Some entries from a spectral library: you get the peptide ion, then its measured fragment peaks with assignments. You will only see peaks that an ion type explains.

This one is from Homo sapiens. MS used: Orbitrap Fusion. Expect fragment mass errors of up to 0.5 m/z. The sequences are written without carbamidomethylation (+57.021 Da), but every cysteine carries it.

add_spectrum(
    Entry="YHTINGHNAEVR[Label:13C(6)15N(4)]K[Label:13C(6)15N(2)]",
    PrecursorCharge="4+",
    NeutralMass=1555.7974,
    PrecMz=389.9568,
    Mz=np.array([136.06,155.04,258.18,301.10,303.22,315.14,321.31,402.16,420.23,436.30,549.34,620.41,734.41]),
    ab=np.array([100,18,13,65,23,11,31,26,51,16,23,35,50]),
    label=["imm. Y","y1","b4^2","b2","y2-H2O","b5^2","y2","b3","y3","y7^2","y4","y5","y6"]
)
Confidence: 99%

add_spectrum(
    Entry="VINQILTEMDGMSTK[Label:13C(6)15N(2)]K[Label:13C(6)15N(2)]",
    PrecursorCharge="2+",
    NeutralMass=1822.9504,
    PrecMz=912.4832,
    Mz=np.array([185.17,213.16,327.21,392.23,455.22,456.26,479.29,540.34,568.31,649.34,667.40,668.34,782.38,894.50,1042.43,1043.38,1125.42,1143.46,1144.47,1238.51,1256.53,1257.54,1369.59,1370.60]),
    ab=np.array([35,27,18,9,33,11,16,8,19,25,52,9,12,75,21,9,8,75,24,13,100,44,37,20]),
    label=["a2","b2","b3","y3","b4","b4 13C","y4","a5","b5","y6-H2O","y6","y6 13C","y7 or b7","b8-NH3","y9","y9 13C","y10-H2O","y10","y10 13C","y11-H2O","y11","y11 13C","y12","y12 13C"]
)
Confidence: 99%

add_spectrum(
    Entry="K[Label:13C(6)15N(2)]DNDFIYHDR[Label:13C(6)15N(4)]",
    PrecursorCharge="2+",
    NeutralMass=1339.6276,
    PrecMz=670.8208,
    Mz=np.array([185.12,234.08,252.14,283.12,300.14,437.17,463.22,464.19,481.13,582.21,600.24,601.29,628.32,713.34,714.36,860.41,861.40,975.43,976.41,1072.44,1089.40,1090.42,1139.43,1187.42,1204.46,1205.47]),
    ab=np.array([85,32,19,13,19,43,13,18,22,21,99,23,14,75,28,100,24,37,15,14,54,40,23,16,73,49]),
    label=["y1","b2-H2O","b2","y2-NH3","y2","y3","b4-H2O","b4-NH3","b4","y4-H2O","y4","y4 13C","b5","y5","y5 13C","y6","y6 13C","y7","y7 13C","y8-NH3","y8","y8 13C","b9-NH3","y9-NH3","y9","y9 13C"]
)
Confidence: 99%

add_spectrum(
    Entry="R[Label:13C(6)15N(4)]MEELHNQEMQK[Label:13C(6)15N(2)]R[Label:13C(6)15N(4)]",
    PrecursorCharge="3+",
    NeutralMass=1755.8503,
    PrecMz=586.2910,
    Mz=np.array([167.06,185.14,403.80,427.24,449.26,460.87,476.32,524.68,544.62,556.24,557.22,589.33,601.48,651.27,669.31,670.26,691.33,709.36,710.36,718.87,787.10,806.36,807.27,819.38,837.40,838.33,920.44,933.41,951.41,952.39]),
    ab=np.array([9,45,48,15,9,39,11,14,15,74,24,12,15,13,100,35,8,39,14,8,9,23,13,8,40,14,9,8,61,24]),
    label=["y1-H2O","y1","b6^2","b3","y3","b7^2","y7^2","b8^2","y8^2","b4","b4 13C","b9^2","y9^2","b5-H2O","b5","b5 13C","y5-H2O","y5","y5 13C","b11^2","b12^2 or y12-H2O^2","b6","b6 13C","y6-H2O","y6","y6 13C","b7","y7-H2O","y7","y7 13C"]
)
Confidence: 99%

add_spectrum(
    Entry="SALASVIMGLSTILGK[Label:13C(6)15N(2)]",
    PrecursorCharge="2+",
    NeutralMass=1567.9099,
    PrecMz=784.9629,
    Mz=np.array([155.03,159.05,212.12,254.05,272.11,325.19,343.16,511.29,529.23,539.38,626.35,796.53,927.47,928.43,1040.53,1041.51,1139.57,1226.64]),
    ab=np.array([38,56,40,31,100,54,46,41,39,31,34,64,73,34,80,35,37,37]),
    label=["y1","b2","y2","b3-H2O","b3","y3","b4","b6-H2O","b6","y5","y6","y8","y9","y9 13C","y10","y10 13C","y11","y12"]
)
Confidence: 99%